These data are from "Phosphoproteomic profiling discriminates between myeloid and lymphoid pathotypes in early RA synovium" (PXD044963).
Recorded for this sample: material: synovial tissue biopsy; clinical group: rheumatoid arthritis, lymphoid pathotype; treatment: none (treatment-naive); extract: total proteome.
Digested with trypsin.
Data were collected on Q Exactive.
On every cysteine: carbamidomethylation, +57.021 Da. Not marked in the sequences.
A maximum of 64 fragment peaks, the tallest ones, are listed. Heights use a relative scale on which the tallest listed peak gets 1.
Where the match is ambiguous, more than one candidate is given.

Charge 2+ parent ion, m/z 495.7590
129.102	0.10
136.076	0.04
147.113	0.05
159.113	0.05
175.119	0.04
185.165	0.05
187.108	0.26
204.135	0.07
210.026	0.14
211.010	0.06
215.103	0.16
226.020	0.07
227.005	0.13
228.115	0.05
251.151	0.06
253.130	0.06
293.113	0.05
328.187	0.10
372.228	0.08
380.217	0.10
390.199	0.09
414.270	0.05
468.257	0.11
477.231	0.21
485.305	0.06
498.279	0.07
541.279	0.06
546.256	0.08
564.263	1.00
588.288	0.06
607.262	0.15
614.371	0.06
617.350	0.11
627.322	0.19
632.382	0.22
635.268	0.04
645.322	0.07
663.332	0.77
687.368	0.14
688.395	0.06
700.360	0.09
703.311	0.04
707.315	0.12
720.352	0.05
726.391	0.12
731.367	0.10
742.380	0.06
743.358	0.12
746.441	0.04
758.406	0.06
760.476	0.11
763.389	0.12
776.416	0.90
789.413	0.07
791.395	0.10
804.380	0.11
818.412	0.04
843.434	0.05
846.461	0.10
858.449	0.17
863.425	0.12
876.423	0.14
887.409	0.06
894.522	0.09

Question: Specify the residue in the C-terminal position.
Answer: Lysine, written K.

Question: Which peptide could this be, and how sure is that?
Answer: DVLVSSGEGK
Probability correct: 99%
Other contenders: nothing close

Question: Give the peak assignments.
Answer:
  129.102 y1-H2O
  147.113 y1
  187.108 a2
  204.135 y2
  215.103 b2
  328.187 b3
  390.199 y4
  477.231 y5
  546.256 y6-H2O
  564.263 y6
  645.322 y7-H2O
  663.332 y7
  758.406 y8-H2O
  776.416 y8